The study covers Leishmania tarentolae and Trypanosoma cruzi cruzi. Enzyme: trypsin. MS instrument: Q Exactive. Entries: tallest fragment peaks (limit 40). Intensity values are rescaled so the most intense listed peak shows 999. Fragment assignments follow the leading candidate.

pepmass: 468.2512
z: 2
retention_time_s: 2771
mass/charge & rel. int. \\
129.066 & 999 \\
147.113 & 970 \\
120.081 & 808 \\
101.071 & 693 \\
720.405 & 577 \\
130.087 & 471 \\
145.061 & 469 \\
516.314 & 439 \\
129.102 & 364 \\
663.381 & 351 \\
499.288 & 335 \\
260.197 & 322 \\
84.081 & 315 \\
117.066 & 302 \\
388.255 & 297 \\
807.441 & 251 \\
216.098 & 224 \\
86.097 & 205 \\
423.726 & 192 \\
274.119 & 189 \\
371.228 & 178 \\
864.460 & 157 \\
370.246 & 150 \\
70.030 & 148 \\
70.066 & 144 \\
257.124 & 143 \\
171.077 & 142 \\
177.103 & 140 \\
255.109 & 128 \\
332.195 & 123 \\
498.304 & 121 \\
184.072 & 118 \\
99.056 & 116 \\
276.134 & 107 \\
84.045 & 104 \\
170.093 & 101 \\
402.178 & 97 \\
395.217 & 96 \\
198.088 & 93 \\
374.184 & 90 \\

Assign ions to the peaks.
147.113 is y1 | 260.197 is y2 | 388.255 is y3 | 516.314 is y4 | 663.381 is y5 | 332.195 is y5^2 | 720.405 is y6 | 807.441 is y7 | 864.460 is y8 | 129.066 is b2 | 216.098 is b3 | 129.102 is y1-18 | 130.087 is y1-17 | 370.246 is y3-18 | 371.228 is y3-17 | 498.304 is y4-18 | 499.288 is y4-17 | 395.217 is y7-18^2 | 423.726 is y8-18^2 | 198.088 is b3-18 | 255.109 is b4-18 | 402.178 is b5-18 | 101.071 is a2 | 117.066 is GS-28 internal | 145.061 is GS internal | 257.124 is QQ internal | 276.134 is FQ internal | 84.045 is Imm-Q-17 | 84.081 is Imm-K-17 | 86.097 is Imm-L/I | 120.081 is Imm-F

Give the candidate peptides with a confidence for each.
AGSGFQQLK (99%)